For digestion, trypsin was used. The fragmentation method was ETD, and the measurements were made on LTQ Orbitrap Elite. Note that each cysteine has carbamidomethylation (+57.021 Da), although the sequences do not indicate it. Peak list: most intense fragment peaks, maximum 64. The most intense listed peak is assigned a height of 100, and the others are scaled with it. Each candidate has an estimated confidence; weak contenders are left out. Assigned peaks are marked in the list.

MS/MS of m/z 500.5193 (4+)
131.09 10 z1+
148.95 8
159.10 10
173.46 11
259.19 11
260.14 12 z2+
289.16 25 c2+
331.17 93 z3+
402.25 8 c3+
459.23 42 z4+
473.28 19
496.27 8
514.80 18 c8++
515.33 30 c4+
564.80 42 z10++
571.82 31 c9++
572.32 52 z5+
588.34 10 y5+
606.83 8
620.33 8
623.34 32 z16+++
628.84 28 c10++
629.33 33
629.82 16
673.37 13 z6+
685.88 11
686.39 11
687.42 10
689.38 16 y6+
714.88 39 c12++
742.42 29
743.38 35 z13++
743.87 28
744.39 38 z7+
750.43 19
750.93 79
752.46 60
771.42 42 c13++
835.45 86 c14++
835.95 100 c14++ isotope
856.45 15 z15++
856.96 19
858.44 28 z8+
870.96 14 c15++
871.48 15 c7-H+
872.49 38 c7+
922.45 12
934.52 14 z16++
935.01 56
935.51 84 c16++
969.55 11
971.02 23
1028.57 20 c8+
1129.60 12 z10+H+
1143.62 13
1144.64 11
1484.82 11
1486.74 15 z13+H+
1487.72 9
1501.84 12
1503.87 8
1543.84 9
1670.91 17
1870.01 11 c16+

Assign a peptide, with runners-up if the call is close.
DRLIEVERNNATLQAEK (confidence 99%)

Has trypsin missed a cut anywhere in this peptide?
n = 2; after R2 and R8.

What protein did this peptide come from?
Girdin (Ccdc88a, Q5SNZ0), residues 1046 to 1062 (not unique: other genes encoding it, 1).

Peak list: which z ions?
z1, z2, z3, z4, z5, z6, z7, z8, z10, z13, z15 and z16.